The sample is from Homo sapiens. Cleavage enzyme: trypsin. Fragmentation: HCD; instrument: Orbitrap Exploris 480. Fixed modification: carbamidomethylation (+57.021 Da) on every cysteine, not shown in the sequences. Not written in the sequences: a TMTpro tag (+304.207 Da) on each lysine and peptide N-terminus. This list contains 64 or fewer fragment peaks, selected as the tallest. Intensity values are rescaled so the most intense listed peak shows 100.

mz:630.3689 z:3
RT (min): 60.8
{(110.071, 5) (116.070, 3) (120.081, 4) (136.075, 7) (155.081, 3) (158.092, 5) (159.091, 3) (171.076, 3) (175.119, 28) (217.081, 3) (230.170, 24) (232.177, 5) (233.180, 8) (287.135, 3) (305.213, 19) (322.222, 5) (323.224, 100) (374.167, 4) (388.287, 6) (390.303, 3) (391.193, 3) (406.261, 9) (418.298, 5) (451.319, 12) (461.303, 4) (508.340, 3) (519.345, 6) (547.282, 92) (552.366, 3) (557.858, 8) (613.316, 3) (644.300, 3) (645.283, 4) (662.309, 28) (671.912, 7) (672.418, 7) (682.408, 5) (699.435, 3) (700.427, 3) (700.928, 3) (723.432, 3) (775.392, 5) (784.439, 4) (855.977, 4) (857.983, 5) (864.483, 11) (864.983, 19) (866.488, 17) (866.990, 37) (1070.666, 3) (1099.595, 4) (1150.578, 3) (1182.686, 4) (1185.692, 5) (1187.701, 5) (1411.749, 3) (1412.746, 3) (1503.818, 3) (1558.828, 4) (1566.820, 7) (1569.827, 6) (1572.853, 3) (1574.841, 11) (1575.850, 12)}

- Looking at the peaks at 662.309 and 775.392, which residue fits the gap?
  The gap comes to 113.083. The residue that fits is leucine or isoleucine (L/I), residue mass 113.084.

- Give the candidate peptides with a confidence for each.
  TIYKLN(+0.98)GVSER (confidence 99%)

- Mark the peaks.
  m/z 136.075: Imm-Y
m/z 158.092: y1-NH3
m/z 175.119: y1
m/z 287.135: y2-NH3
m/z 305.213: tag ion
m/z 374.167: y3-NH3
m/z 391.193: y3
m/z 406.261: b1
m/z 519.345: b2
m/z 547.282: y5
m/z 557.858: b4^2+
m/z 644.300: y6-H2O
m/z 645.283: y6-NH3
m/z 662.309: y6
m/z 671.912: b6^2+
m/z 672.418: b6^2+ iso1
m/z 682.408: b3
m/z 700.427: b7^2+
m/z 700.928: b7^2+ iso1
m/z 775.392: y7

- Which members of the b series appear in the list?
  b1, b2, b3, b4, b6 and b7.

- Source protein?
  Secreted frizzled-related protein 2 (SFRP2, Q96HF1), residues 220 to 230.

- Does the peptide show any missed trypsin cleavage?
  Count: 1. Location: after K4.

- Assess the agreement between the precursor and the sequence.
  Theoretical m/z = 630.3711, thus error = -3.5 ppm.